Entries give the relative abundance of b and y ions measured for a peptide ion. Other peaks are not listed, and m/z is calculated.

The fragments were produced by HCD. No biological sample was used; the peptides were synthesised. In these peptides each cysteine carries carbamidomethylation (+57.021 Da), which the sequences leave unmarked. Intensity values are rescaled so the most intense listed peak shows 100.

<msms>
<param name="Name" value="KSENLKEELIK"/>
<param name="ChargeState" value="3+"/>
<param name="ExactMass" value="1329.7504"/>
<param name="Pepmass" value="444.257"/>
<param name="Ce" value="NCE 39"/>
<x>147.113 216.134 260.197 345.177 373.281 380.234 415.224 459.220 479.746 493.798 502.324 572.304 601.835 631.366 700.399 759.461 829.441 872.545 958.484 986.588</x>
<intensity>100 5 38 5 14 2 2 7 5 5 14 26 7 31 7 24 2 7 5 5</intensity>
<label>"y(1)" "b(2)" "y(2)" "b(3)" "y(3)" "y(6) 2+" "b(7) 2+" "b(4)" "b(8) 2+" "y(8) 2+" "y(4)" "b(5)" "y(10) 2+" "y(5)" "b(6)" "y(6)" "b(7)" "y(7)" "b(8)" "y(8)"</label>
</msms>

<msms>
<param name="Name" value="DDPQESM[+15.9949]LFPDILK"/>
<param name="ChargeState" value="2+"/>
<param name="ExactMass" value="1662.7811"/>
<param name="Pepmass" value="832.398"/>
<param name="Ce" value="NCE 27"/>
<x>147.113 231.061 260.197 328.114 373.281 456.173 488.308 585.215 585.361 672.247 717.371 732.429 819.283 845.513 932.367 992.549 1208.623 1336.682</x>
<intensity>5 2 8 2 4 4 2 7 39 3 100 15 2 6 4 5 10 2</intensity>
<label>"y(1)" "b(2)" "y(2)" "b(3)" "y(3)" "b(4)" "y(4)" "b(5)" "y(5)" "b(6)" "y(12) 2+" "y(6)" "b(7)" "y(7)" "b(8)" "y(8)" "y(10)" "y(11)"</label>
</msms>

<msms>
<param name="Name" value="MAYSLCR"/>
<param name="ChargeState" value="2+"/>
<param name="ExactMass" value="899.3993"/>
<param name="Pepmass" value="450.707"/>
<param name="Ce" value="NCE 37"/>
<x>175.119 203.085 335.150 366.148 448.234 535.266 698.329 769.366</x>
<intensity>35 30 15 3 24 90 100 72</intensity>
<label>"y(1)" "b(2)" "y(2)" "b(3)" "y(3)" "y(4)" "y(5)" "y(6)"</label>
</msms>

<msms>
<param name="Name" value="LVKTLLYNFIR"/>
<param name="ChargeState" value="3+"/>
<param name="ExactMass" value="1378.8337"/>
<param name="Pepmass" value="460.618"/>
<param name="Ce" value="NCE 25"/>
<x>175.119 213.160 218.139 275.161 278.197 288.203 334.739 341.255 356.692 413.235 416.271 435.271 442.302 473.292 549.314 555.386 584.348 633.882 668.471 712.378 825.462 831.534 938.546 945.577 1039.594</x>
<intensity>11 10 4 4 1 18 7 2 11 2 2 51 4 2 100 26 48 16 45 59 7 7 4 3 8</intensity>
<label>"y(1)" "b(2)" "y(3) 2+" "y(4) 2+" "b(5) 2+" "y(2)" "b(6) 2+" "b(3)" "y(5) 2+" "y(6) 2+" "b(7) 2+" "y(3)" "b(4)" "b(8) 2+" "y(4)" "b(5)" "y(9) 2+" "y(10) 2+" "b(6)" "y(5)" "y(6)" "b(7)" "y(7)" "b(8)" "y(8)"</label>
</msms>

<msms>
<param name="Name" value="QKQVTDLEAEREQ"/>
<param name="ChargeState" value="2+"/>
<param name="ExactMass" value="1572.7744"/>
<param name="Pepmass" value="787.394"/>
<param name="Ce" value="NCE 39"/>
<x>147.076 257.161 385.219 432.220 632.300 761.342 874.427 989.453 1090.501 1189.570 1317.628</x>
<intensity>40 20 30 29 40 35 100 35 93 61 48</intensity>
<label>"y(1)" "b(2)" "b(3)" "y(3)" "y(5)" "y(6)" "y(7)" "y(8)" "y(9)" "y(10)" "y(11)"</label>
</msms>

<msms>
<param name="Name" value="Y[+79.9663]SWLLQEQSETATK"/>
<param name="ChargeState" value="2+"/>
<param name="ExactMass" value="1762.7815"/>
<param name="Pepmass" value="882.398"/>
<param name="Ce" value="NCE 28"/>
<x>147.113 248.160 319.198 331.069 420.245 517.148 549.288 630.232 636.320 717.367 743.316 764.378 871.375 893.421 1021.480 1134.564 1247.648</x>
<intensity>6 7 8 4 13 54 7 28 14 7 10 14 2 45 73 100 39</intensity>
<label>"y(1)" "y(2)" "y(3)" "b(2)" "y(4)" "b(3)" "y(5)" "b(4)" "y(6)" "y(12) 2+" "b(5)" "y(7)" "b(6)" "y(8)" "y(9)" "y(10)" "y(11)"</label>
</msms>

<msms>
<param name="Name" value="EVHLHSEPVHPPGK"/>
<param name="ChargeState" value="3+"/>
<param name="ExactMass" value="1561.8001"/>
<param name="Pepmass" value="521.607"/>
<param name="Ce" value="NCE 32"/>
<x>147.113 199.624 204.134 229.118 268.153 301.187 308.664 352.180 366.177 366.214 398.240 416.701 465.227 474.251 479.261 535.299 542.780 583.291 599.322 616.320 634.367 667.852 703.352 708.855 731.420 832.395 860.462 929.448 947.495 1028.516 1084.553 1165.575</x>
<intensity>5 2 4 4 12 19 3 4 11 16 100 4 5 2 5 16 13 3 7 6 3 12 3 3 28 6 3 2 6 9 4 2</intensity>
<label>"y(1)" "y(4) 2+" "y(2)" "b(2)" "y(5) 2+" "y(3)" "b(5) 2+" "b(6) 2+" "b(3)" "y(7) 2+" "y(4)" "b(7) 2+" "b(8) 2+" "y(9) 2+" "b(4)" "y(5)" "y(10) 2+" "b(10) 2+" "y(11) 2+" "b(5)" "y(6)" "y(12) 2+" "b(6)" "b(13) 2+" "y(7)" "b(7)" "y(8)" "b(8)" "y(9)" "b(9)" "y(10)" "b(10)"</label>
</msms>